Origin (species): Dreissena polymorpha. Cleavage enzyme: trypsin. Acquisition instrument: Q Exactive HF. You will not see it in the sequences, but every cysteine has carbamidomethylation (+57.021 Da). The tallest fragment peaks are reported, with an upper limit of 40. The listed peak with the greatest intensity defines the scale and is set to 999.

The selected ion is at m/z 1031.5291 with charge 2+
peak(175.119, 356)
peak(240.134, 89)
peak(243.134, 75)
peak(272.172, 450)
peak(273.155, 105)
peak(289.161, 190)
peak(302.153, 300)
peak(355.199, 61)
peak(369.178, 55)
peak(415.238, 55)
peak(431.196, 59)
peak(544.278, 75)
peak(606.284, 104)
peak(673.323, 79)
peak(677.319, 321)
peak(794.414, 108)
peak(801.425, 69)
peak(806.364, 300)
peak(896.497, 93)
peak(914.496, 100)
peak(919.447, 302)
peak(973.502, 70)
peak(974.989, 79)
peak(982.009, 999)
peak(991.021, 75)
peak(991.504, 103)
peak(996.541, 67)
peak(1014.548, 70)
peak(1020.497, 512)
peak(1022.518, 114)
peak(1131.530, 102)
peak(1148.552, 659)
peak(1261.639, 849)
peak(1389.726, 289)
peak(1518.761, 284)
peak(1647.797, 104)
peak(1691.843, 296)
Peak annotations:
mz,ion
175.119,y1
289.161,y2
606.284,y5
677.319,y6
806.364,y7
919.447,y8
1020.497,y9
1148.552,y10
1261.639,y11
1389.726,y12
1518.761,y13
1647.797,y14
974.989,y17^2+
302.153,b3
415.238,b4
544.278,b5
673.323,b6
801.425,b7
914.496,b8
1131.530,y10-NH3
896.497,b8-H2O
1022.518,precursor-H2O^2+
243.134,int LE
431.196,int GMLE
Peptide matches:
1. IGMLEEKLQTLEASTENR (prob. 0.99)
Theoretical neutral mass: 2061.0412 Da
Precursor mass error: +1.2 ppm
Backbone bonds with an ion: 14 of 17
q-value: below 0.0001
Source protein: Coronin (DPMN_178952, A0A9D4EDQ1)
Observed mass: 2061.044 Da
Order taken from the database: G2-M3, S14-E16